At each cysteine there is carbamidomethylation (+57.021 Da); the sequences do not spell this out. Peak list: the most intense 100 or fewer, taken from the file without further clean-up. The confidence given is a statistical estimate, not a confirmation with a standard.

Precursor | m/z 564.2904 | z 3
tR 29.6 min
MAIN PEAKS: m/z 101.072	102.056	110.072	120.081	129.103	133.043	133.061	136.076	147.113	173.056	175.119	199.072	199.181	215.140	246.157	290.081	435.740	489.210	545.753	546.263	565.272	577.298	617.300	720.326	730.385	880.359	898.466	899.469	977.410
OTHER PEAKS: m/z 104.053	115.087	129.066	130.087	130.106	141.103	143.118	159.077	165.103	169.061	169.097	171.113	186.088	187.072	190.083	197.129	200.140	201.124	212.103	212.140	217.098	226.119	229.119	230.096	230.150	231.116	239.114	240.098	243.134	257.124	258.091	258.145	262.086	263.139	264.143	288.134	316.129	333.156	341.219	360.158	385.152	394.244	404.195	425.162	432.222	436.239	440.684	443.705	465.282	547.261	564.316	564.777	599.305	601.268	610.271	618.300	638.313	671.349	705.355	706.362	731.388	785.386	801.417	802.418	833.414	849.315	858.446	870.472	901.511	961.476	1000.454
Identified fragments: y2 246.157, y6 617.300, Y immonium 136.076, Q immonium 101.072, y5 546.263, y1 175.119, y7 730.385, b5 577.298, y6 M+1 618.300, b6 705.355, b7 833.414, y8 858.446, y7 M+1 731.388, y4 432.222, b8 961.476, b6 M+1 706.362
Putative IDs:
* KYDGLQQQLANADAR	0.99
Mods: none
Theoretical neutral mass: 1689.8434 Da
Mass error: +3.5 ppm
Intensity explained: 17%
Backbone bonds with an ion: 9 of 14
Observed mass: 1689.849 Da
Order not shown by the fragments: K1-L5, A12-D13

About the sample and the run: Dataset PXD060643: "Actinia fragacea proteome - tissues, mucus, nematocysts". The material is from Actinia fragacea. The sample: extract: SDT buffer protein extract, trypsin digest. Digest: trypsin. The measurements used Q Exactive HF as the mass spectrometer and HCD for fragmentation.